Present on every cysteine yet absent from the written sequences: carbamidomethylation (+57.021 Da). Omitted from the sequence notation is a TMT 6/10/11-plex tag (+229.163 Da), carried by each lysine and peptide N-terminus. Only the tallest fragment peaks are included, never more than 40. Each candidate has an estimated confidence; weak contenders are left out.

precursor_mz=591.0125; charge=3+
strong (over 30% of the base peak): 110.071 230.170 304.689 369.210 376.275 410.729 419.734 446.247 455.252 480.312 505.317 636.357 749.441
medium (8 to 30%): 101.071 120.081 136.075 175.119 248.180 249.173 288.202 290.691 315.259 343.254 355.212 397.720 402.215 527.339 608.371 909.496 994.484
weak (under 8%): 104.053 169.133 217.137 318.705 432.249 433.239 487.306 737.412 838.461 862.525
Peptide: IHQETALLMEK
Confidence: very high, 99%
Molecular formula: C73[13C]8H137N17[15N]2O22S; Precursor error: +2.3 ppm; Intensity explained: 79%; Bond coverage: 10 of 10; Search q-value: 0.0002; Protein: Ubiquitin carboxyl-terminal hydrolase 8 (Usp8, Q80U87); Measured neutral mass: 1770.016 Da; Residues whose order the peaks leave open: none
Explained peaks:
immonium Q 101.07
immonium M 104.05
immonium H 110.07
intact tag 230.17
b3²⁺ 304.69
a1 315.26
b1 343.25
b4²⁺ 369.21
y1 376.28
b5-H2O²⁺ 410.73
b5²⁺ 419.73
b6-H2O²⁺ 446.25
b6²⁺ 455.25
b2 480.31
y2-H2O 487.31
y2 505.32
b3 608.37
y3 636.36
b4 737.41
y4 749.44
b5 838.46
y5 862.53
b6 909.50

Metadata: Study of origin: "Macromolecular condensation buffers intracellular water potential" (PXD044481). Organism: Mus musculus. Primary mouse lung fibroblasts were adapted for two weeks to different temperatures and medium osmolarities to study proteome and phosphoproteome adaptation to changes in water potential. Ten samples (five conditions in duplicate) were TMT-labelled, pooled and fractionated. Sample conditions: material: primary lung fibroblasts; tmt channels: control, hypoosmotic, hyperosmotic, low temperature, high temperature (duplicates) mixed in one run. The digesting enzyme was trypsin. Acquired on Q Exactive with HCD.